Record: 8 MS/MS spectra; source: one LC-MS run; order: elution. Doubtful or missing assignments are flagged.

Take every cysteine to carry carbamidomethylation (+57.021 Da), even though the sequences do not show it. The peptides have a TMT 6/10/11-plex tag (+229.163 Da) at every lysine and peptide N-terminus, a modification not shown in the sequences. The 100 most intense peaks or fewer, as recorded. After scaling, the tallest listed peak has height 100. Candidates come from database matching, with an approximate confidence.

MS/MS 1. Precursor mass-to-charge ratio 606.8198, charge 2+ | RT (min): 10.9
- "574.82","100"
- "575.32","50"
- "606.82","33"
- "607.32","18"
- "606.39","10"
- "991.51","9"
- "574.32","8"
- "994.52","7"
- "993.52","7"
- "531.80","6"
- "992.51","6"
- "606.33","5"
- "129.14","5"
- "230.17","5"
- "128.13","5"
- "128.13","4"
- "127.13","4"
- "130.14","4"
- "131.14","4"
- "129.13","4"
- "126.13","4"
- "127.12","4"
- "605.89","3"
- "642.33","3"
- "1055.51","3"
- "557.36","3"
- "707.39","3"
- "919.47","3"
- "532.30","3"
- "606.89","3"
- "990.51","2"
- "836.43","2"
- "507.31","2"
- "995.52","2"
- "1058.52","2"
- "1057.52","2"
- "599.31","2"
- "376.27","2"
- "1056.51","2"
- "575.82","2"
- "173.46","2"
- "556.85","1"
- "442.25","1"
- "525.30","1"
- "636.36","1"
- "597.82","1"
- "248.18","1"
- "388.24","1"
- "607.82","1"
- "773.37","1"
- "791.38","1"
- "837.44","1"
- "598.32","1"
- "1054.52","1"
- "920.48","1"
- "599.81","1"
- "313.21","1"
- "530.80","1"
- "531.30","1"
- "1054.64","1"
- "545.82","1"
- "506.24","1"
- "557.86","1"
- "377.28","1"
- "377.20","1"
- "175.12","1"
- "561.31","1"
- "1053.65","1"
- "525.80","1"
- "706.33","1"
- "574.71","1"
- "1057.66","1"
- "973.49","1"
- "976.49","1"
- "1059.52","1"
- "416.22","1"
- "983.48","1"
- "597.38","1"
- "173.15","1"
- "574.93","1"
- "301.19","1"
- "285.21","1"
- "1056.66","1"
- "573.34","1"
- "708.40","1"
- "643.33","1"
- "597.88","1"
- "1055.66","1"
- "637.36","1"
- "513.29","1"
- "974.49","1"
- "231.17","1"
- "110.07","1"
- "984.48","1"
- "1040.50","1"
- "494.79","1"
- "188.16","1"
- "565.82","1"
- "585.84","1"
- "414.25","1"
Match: unidentified
Neutral mass: 1211.625 Da

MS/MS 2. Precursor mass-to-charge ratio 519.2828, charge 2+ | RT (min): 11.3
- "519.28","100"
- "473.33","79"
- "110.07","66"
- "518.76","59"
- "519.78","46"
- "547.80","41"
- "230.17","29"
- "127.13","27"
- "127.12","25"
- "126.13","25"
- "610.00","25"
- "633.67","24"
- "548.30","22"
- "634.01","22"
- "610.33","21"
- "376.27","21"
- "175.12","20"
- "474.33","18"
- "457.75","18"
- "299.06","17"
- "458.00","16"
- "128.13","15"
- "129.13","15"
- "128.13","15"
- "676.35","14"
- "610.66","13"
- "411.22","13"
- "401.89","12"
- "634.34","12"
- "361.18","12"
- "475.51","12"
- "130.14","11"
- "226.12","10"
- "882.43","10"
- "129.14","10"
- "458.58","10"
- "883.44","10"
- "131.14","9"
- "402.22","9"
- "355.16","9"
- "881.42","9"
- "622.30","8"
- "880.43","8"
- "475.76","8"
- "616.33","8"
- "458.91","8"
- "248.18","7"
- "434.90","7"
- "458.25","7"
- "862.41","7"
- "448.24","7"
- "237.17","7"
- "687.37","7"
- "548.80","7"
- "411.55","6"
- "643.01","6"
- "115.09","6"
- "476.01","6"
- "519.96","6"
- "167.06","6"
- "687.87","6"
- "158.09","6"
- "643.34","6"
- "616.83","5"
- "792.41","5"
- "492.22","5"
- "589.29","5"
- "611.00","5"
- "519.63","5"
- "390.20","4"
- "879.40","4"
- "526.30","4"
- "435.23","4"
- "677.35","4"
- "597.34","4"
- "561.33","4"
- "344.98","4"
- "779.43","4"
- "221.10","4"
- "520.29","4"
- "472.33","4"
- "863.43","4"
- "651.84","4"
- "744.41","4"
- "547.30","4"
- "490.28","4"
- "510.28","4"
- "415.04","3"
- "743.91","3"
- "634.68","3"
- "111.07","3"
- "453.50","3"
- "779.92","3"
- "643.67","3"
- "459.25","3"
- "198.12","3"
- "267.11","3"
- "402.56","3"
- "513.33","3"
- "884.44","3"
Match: SIMSSGAR, 55%
Neutral mass: 1036.551 Da
Identified fragments:
  126.13 reporter ion
  127.12 reporter ion
  127.13 reporter ion
  128.13 reporter ion
  128.13 reporter ion
  129.13 reporter ion
  129.14 reporter ion
  130.14 reporter ion
  131.14 reporter ion
  158.09 y1-NH3
  175.12 y1
  230.17 cleaved tag
  361.18 y7²⁺
  510.28 precursor-H2O²⁺
  519.28 precursor²⁺
  519.78 precursor²⁺ M+1
  561.33 b3
  792.41 b6

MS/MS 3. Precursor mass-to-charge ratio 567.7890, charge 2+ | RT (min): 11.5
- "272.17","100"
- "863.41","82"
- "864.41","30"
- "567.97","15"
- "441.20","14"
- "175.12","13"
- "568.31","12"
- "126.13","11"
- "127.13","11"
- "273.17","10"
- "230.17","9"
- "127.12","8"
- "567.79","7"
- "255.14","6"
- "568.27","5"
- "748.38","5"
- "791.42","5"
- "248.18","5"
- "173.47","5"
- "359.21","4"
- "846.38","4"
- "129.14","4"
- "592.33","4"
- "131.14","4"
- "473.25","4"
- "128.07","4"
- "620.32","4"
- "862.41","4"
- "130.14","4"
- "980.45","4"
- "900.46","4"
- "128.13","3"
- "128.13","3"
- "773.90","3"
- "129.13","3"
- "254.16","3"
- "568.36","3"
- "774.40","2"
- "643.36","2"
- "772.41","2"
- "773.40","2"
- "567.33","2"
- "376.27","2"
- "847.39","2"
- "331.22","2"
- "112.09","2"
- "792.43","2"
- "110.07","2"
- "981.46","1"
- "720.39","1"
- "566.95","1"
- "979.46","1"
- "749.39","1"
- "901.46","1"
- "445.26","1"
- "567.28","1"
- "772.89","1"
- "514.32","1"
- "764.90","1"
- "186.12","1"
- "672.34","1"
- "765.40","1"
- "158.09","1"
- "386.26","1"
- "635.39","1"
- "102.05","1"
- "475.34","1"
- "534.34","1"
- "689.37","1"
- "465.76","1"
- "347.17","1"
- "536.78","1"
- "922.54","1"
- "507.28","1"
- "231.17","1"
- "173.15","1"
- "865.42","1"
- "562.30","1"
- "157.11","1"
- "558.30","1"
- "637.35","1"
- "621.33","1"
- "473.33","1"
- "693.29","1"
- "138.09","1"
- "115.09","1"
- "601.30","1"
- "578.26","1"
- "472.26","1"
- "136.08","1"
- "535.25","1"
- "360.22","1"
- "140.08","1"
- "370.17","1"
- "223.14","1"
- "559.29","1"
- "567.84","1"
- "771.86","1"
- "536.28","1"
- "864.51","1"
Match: ENFQDPR, 85%
Mass error: -3.0 ppm; Neutral mass: 1133.563 Da; Order not shown by the fragments: none
Identified fragments:
  102.05 imm E
  112.09 imm R-NH3
  126.13 reporter ion
  127.12 reporter ion
  127.13 reporter ion
  128.13 reporter ion
  128.13 reporter ion
  129.13 reporter ion
  129.14 reporter ion
  130.14 reporter ion
  131.14 reporter ion
  157.11 y1-H2O
  158.09 y1-NH3
  175.12 y1
  230.17 cleaved tag
  231.17 cleaved tag M+1
  254.16 y2-H2O
  255.14 y2-NH3
  272.17 y2
  273.17 y2 M+1
  331.22 a1
  359.21 b1
  360.22 b1 M+1
  370.17 y3-NH3
  445.26 a2
  473.25 b2
  567.79 precursor²⁺
  592.33 a3
  620.32 b3
  621.33 b3 M+1
  720.39 a4
  748.38 b4
  749.39 b4 M+1
  846.38 b5-NH3
  847.39 b5-NH3 M+1
  863.41 b5
  864.41 b5 M+1
  865.42 b5 M+2

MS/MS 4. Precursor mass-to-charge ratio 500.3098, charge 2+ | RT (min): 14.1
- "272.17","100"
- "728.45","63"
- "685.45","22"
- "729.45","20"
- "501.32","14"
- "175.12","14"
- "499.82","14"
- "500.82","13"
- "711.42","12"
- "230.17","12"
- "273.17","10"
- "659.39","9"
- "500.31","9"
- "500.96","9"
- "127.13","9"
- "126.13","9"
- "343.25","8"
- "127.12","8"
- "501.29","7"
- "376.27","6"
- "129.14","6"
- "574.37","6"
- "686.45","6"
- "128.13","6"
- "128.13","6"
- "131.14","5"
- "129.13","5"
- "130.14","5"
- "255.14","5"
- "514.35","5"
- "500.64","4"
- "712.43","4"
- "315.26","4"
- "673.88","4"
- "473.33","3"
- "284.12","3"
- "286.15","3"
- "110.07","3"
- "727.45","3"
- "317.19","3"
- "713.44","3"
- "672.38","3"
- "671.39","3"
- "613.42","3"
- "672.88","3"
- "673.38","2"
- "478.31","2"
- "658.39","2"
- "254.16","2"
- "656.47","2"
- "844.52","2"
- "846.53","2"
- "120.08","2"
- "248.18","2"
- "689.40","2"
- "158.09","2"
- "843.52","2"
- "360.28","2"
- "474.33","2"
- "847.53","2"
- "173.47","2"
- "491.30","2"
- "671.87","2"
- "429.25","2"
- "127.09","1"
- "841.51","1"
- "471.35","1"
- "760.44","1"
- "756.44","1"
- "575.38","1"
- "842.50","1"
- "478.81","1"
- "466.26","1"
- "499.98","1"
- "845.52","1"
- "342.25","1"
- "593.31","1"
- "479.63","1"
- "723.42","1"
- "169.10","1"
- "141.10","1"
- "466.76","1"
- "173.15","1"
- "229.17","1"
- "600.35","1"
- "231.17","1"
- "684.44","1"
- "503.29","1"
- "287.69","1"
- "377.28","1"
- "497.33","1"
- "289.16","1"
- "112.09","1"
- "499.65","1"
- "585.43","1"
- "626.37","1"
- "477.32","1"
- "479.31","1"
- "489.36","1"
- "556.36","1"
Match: unassigned
Neutral mass: 998.605 Da

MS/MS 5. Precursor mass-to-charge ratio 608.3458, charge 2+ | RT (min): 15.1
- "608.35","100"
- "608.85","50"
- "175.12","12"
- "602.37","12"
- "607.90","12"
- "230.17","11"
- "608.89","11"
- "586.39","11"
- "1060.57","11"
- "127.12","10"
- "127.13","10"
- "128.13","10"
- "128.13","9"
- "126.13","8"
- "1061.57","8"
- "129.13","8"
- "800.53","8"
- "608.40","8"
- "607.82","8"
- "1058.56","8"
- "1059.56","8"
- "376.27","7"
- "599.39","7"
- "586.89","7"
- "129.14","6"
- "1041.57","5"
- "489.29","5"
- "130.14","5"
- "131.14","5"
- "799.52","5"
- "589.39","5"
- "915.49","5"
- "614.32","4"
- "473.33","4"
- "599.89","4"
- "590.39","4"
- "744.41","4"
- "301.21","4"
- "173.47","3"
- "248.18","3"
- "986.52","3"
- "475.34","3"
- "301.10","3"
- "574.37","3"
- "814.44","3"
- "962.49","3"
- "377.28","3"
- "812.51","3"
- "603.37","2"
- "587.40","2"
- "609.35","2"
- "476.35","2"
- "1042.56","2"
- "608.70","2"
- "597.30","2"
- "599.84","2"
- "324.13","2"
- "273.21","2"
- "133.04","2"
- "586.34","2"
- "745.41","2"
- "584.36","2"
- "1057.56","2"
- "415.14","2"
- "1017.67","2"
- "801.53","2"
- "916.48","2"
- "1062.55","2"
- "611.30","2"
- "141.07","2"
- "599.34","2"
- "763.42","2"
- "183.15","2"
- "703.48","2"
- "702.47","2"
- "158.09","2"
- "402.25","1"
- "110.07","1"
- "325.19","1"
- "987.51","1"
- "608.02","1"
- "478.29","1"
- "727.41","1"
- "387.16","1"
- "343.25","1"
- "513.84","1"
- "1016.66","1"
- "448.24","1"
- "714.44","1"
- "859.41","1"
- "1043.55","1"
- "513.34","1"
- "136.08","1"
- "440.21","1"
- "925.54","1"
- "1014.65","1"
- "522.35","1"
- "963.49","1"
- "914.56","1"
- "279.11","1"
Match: ATSLPLNDR, 85%
Mass error: -4.2 ppm; Neutral mass: 1214.677 Da; Order not shown by the fragments: P5-L6, N7-D8
Identified fragments:
  126.13 reporter ion
  127.12 reporter ion
  127.13 reporter ion
  128.13 reporter ion
  128.13 reporter ion
  129.13 reporter ion
  129.14 reporter ion
  130.14 reporter ion
  131.14 reporter ion
  158.09 y1-NH3
  175.12 y1
  230.17 cleaved tag
  273.21 a1
  301.21 b1
  325.19 PLN internal
  387.16 y3-NH3
  402.25 b2
  440.21 PLND internal
  489.29 b3
  574.37 a4
  584.36 b4-H2O
  597.30 y5-NH3
  599.34 precursor-H2O²⁺
  599.84 precursor-NH3²⁺
  602.37 b4
  603.37 b4 M+1
  608.35 precursor²⁺
  608.85 precursor²⁺ M+1
  609.35 precursor²⁺ M+2
  614.32 y5
  727.41 y6
  812.51 b6
  814.44 y7
  915.49 y8
  916.48 y8 M+1
  1041.57 b8

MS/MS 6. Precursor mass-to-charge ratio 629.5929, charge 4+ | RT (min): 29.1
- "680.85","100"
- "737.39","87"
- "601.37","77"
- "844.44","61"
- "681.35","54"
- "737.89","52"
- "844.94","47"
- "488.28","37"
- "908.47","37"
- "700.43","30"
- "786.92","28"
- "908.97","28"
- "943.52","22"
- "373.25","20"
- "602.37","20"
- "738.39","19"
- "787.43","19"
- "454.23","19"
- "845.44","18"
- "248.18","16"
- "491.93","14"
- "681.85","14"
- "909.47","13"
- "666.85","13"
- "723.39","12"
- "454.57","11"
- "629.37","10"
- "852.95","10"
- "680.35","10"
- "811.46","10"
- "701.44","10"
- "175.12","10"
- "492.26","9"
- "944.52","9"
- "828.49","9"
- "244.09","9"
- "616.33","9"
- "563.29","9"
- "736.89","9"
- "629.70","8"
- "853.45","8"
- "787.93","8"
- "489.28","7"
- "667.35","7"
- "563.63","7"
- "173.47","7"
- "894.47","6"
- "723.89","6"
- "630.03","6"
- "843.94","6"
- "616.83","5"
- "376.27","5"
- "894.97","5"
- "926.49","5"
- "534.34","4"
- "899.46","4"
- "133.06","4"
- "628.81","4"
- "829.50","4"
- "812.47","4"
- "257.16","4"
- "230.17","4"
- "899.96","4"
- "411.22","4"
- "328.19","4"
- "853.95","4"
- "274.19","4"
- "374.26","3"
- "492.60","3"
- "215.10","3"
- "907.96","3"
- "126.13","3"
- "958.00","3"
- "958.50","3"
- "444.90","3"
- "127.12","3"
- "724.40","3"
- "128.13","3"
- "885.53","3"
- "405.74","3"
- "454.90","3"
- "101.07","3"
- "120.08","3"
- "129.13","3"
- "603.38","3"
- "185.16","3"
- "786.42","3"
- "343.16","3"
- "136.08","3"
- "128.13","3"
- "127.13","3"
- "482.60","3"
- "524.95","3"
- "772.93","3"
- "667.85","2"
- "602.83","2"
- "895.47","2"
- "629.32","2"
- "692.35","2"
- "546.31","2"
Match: unknown
Neutral mass: 2514.342 Da

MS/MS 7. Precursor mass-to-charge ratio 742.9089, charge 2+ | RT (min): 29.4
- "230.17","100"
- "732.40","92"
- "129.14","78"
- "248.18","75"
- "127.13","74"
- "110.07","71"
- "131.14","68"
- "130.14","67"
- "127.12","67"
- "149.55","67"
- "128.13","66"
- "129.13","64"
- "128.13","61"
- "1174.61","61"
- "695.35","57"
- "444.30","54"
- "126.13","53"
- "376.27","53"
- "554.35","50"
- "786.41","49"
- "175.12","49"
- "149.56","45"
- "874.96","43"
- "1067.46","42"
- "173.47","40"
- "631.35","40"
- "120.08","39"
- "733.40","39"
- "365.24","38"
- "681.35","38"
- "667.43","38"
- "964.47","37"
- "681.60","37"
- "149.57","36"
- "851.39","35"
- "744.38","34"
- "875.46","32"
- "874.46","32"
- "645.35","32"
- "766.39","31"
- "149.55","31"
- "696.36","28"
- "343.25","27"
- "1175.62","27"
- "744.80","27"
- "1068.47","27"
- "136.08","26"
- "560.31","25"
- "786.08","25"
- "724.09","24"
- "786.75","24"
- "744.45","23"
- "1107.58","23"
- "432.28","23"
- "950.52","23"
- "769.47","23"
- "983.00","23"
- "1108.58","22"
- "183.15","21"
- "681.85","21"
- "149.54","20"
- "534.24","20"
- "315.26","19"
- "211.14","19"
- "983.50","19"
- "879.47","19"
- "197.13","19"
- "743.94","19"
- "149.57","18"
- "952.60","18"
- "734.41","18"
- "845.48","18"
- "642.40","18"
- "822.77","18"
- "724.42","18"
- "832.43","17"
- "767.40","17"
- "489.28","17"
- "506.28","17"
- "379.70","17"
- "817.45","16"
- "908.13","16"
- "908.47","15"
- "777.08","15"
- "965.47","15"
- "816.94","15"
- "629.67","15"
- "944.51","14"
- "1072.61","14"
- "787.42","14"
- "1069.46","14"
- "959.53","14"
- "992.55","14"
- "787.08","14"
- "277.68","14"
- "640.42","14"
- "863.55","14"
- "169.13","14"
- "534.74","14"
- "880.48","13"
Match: unidentified
Neutral mass: 1483.803 Da

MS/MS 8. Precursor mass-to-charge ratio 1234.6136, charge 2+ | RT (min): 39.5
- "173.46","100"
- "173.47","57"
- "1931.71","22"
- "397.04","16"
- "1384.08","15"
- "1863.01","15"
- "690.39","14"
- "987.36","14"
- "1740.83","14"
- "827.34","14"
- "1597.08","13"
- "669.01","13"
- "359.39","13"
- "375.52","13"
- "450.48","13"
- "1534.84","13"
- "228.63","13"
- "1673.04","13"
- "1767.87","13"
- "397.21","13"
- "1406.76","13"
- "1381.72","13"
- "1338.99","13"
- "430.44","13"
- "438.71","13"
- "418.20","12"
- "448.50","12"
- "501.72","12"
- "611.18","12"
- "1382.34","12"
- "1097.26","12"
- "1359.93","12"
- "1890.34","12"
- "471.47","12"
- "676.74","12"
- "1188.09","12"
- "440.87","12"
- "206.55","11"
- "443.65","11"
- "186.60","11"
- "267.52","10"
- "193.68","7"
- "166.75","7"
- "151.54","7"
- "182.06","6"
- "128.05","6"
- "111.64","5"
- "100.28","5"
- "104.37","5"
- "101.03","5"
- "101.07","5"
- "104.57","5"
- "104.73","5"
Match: not identified
Neutral mass: 2467.213 Da

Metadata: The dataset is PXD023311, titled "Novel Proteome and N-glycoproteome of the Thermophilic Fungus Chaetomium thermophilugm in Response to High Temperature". Sample source (organism): Thermochaetoides thermophila. Recorded for this sample: strain: CGMCC 3.17990; material: mycelium; medium: CCM medium; time: 3 days growth; temperature: 30, 50 and 55 °C mixed in one TMT set; fraction: 4. Proteins were digested with trypsin. Tandem mass spectra were obtained on Q Exactive Plus by means of HCD fragmentation.